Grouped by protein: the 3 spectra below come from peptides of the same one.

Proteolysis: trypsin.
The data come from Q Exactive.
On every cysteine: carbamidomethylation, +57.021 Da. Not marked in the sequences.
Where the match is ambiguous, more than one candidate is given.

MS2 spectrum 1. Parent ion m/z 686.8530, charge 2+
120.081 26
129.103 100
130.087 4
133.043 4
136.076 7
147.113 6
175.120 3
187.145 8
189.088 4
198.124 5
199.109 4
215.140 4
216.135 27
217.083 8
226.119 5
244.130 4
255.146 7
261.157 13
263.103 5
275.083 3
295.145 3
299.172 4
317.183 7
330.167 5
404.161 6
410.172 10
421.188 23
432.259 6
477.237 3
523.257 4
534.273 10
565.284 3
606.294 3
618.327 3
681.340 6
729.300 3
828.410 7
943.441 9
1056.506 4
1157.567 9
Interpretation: SKTIDFFLCNK
Match confidence: 99%
What each peak is: 129.103 = y(1)-H2O+, 216.135 = b(2)+, 120.081 = imm. F, 421.188 = y(3)+, 261.157 = y(2)+, 534.273 = y(4)+, 410.172 = DFF internal, 1157.567 = y(9)+, 943.441 = y(7)+, 187.145 = TI-CO internal, 828.410 = y(6)+, 317.183 = b(3)+, 681.340 = y(5)+, 147.113 = y(1)+, 404.161 = y(3)-NH3+, 263.103 = DF internal, 198.124 = b(2)-H2O+, 330.167 = TID internal, 133.043 = imm. C(cam), 130.087 = y(1)-NH3+, 299.172 = b(3)-H2O+, 523.257 = IDFF internal, 199.109 = b(2)-NH3+, 244.130 = y(2)-NH3+, 215.140 = TI internal, 477.237 = TIDF internal, 275.083 = CN internal, 295.145 = FF internal

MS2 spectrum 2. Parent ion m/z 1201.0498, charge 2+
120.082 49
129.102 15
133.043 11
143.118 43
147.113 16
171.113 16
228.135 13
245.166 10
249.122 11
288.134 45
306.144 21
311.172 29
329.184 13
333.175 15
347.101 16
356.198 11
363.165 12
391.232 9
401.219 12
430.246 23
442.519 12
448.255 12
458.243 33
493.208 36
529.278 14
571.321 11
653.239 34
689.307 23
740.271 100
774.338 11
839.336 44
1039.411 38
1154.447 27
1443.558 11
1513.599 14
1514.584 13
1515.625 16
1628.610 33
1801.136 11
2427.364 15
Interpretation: GIGTFIALDACKDAEVSCCGEK
Match confidence: 99%
What each peak is: 740.271 = y(6)+, 120.082 = imm. F, 288.134 = GTF-H2O internal, 839.336 = y(7)+, 143.118 = a(2)+, 1039.411 = y(9)+, 493.208 = y(4)+, 653.239 = y(5)+, 458.243 = b(5)-H2O+, 311.172 = b(4)-H2O+, 1154.447 = y(10)+, 306.144 = GTF internal, 347.101 = DAC internal, 171.113 = b(2)+, 147.113 = y(1)+, 129.102 = y(1)-H2O+, 333.175 = y(3)+, 1513.599 = y(13)+, 329.184 = b(4)+, 228.135 = b(3)+, 249.122 = TF internal, 571.321 = b(6)-H2O+, 133.043 = imm. C(cam)

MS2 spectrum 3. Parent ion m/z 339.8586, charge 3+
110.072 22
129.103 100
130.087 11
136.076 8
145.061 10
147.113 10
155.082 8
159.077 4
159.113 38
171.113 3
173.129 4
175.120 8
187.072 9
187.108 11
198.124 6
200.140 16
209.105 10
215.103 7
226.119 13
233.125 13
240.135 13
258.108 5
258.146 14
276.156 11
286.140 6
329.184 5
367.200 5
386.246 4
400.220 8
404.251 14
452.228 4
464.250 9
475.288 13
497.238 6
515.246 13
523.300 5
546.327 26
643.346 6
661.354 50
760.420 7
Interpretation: IGSVDAAKEK
Match confidence: 99%
What each peak is: 129.103 = y(1)-H2O+, 661.354 = y(6)+, 546.327 = y(5)+, 258.146 = b(3)+, 404.251 = y(3)+, 240.135 = b(3)-H2O+, 475.288 = y(4)+, 276.156 = y(2)+, 130.087 = y(1)-NH3+, 147.113 = y(1)+, 400.220 = AAKE internal, 760.420 = y(7)+, 643.346 = y(6)-H2O+, 286.140 = VDA internal, 329.184 = AKE internal, 258.108 = DAA internal, 171.113 = b(2)+

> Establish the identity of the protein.
Desulfoferrodoxin (dfx, A0A0B7GX85, Treponema phagedenis).

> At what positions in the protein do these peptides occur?
SKTIDFFLCNK (2-12), GIGTFIALDACKDAEVSCCGEK (13-34), IGSVDAAKEK (40-49).

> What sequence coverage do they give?
The coverage comes to 43 of 128 residues, or 34%.